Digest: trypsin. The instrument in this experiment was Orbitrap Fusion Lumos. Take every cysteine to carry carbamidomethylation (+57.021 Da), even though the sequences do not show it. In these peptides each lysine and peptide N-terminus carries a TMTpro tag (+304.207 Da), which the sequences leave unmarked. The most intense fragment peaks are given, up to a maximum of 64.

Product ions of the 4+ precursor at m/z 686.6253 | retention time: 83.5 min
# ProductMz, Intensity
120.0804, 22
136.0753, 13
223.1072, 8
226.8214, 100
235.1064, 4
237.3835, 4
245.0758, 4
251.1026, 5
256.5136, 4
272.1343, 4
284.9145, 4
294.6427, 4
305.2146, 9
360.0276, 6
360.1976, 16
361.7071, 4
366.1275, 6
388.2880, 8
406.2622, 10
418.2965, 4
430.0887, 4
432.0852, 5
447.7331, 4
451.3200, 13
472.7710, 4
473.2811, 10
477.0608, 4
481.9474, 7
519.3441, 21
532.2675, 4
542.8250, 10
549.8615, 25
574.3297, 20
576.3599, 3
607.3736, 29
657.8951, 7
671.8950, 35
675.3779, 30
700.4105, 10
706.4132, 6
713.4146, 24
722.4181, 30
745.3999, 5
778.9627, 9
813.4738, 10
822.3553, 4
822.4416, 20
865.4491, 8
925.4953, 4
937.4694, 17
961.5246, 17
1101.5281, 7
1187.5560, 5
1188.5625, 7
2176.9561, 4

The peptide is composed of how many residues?
18 residues in total.

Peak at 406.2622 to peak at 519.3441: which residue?
The distance between the peaks is 113.0819, which fits the residue mass of leucine or isoleucine (L/I), 113.0841.

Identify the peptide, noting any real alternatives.
TIFKDETLSYDFTTLANR (0.99)

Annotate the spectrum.
y3 +ANR (360.20) | y4 +L (473.28) | y5 +T (574.33) | y6 +T (675.38) | y7 +F (822.44) | y8 +D (937.47) | y10 +SY (1187.56) | b1 +T (406.26) | b2 +I (519.34) | b4^2+ +FK (549.86) | b5^2+ +D (607.37) | b6^2+ +E (671.90) | b7^2+ +T (722.42) | b8^2+ +L (778.96) | b11^2+ +SYD (961.52) | y2-NH3 (272.13) | b7-H2O^2+ (713.41) | b9-H2O^2+ (813.47) | internal SY-CO (223.11) | internal DE (245.08) | internal SY (251.10) | internal SYD (366.13) | immonium F (120.08) | immonium Y (136.08) | whole tag (305.21) | y10 isotope (1188.56)

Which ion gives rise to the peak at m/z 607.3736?
mz=607.3736; ion=b5^2+; description=the first 5 residues (TIFKD), charge 2+